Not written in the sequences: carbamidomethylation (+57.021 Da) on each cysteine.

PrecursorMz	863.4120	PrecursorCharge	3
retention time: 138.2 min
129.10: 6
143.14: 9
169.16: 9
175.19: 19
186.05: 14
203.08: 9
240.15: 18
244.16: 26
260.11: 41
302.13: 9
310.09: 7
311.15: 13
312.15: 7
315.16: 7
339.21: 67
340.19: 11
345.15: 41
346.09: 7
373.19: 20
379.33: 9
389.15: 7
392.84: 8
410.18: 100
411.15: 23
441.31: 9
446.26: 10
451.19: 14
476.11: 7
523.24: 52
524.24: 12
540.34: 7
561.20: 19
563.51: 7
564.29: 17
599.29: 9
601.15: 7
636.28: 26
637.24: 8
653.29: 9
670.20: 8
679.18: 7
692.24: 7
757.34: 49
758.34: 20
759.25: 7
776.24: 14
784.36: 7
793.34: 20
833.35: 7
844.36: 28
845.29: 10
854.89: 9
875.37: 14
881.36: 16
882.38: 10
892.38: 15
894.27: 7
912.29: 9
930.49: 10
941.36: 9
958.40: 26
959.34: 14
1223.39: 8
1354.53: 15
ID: (pyro)-QQVALLM(ox)QMTAEESANSPVDTTPK - tentative, 60% or (pyro)-QQVALLMQM(ox)TAEESANSPVDTTPK - tentative, 40%
The peaks do not settle the modification site.
Source protein: Ankyrin repeat domain-containing protein 11 (Ankrd11, E9Q4F7)
Organism: Mus musculus
Neutral mass: 2587.214 Da
Peak assignments (first sequence):
y1-H2O	129.10
b2	240.15
y2	244.16
a3	311.15
b3	339.21
y3	345.15
y7²⁺	379.33
b4	410.18
b4 iso1	411.15
y4	446.26
b5	523.24
b5 iso1	524.24
y5	561.20
b6	636.28
b6 iso1	637.24
y7	757.34
y7 iso1	758.34
y8	844.36
y8 iso1	845.29
y9-NH3	941.36
y9	958.40
y9 iso1	959.34

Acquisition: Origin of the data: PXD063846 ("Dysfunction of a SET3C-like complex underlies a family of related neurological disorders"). Origin (species): Mus musculus. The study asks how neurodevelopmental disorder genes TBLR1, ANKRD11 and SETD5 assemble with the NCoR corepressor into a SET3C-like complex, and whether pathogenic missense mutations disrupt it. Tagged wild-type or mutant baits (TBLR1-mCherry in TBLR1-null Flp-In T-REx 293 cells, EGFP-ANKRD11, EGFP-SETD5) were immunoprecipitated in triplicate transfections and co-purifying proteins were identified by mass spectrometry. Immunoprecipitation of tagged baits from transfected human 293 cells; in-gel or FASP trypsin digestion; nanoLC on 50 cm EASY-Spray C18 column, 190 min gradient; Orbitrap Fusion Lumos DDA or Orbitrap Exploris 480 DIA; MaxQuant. Sample conditions: material: cells; treatment: bait: wild-type EGFP-ANKRD11. Proteins were subjected to digestion with trypsin. The experiment used HCD for fragmentation. Fragment m/z values are accurate only to about 0.5.